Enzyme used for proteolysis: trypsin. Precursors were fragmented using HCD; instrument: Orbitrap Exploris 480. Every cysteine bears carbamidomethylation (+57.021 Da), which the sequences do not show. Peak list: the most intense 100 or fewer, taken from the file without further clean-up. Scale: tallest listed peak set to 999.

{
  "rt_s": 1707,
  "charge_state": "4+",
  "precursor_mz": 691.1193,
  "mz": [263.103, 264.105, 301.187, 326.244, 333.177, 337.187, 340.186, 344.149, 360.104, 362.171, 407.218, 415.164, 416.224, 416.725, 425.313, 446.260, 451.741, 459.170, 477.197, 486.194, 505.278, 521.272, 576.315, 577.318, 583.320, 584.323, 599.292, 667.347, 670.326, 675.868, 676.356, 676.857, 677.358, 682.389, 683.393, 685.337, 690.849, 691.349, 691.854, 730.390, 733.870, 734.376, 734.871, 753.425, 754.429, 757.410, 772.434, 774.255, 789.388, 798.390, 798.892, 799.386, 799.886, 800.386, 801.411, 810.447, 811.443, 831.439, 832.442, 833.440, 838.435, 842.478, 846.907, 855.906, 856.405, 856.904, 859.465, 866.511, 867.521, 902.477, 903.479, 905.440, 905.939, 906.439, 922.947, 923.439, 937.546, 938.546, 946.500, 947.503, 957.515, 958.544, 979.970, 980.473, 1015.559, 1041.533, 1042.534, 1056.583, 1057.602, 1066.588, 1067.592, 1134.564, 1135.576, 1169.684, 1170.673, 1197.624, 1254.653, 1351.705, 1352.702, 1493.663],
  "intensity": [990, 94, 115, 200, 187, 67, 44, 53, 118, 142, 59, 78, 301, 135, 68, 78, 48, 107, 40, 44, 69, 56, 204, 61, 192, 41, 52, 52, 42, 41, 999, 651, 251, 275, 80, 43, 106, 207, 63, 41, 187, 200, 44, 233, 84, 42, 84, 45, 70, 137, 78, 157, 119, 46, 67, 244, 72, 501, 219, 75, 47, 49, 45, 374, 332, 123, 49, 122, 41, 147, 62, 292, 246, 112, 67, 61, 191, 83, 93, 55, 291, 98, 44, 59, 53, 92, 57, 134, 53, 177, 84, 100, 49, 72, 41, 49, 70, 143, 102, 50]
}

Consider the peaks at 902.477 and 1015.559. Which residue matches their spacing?
Between the peaks lies a gap of 113.082, matching leucine or isoleucine (L/I), for which the residue mass is 113.084.

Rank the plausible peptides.
#1 KYNVAPVSSPIEVQYAIAPGTAMVQK	99%

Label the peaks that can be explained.
ion	m/z
y7	734.376
y8	831.439
y8 2+	416.224
y9	902.477
y9 2+	451.741
y10	1015.559
b4	505.278
b5	576.315
b6 2+	337.187
b7	772.434
b8	859.465
b9	946.500
b15 2+	838.435
y8-H2O 2+	407.218
y14-NH3 2+	730.390
b18-NH3 2+	957.515
internal PIE	340.186
y8 2+ M+1	416.725
b5 M+1	577.318
y8 M+1	832.442
y8 M+2	833.440
y9 M+1	903.479
b9 M+1	947.503
Likely also present: IVIVFGAPVGQPGK (2+), giving y3 301.187, b3 326.244, b4 425.313, y7 682.389, y8 753.425, y9 810.447, y11 1056.583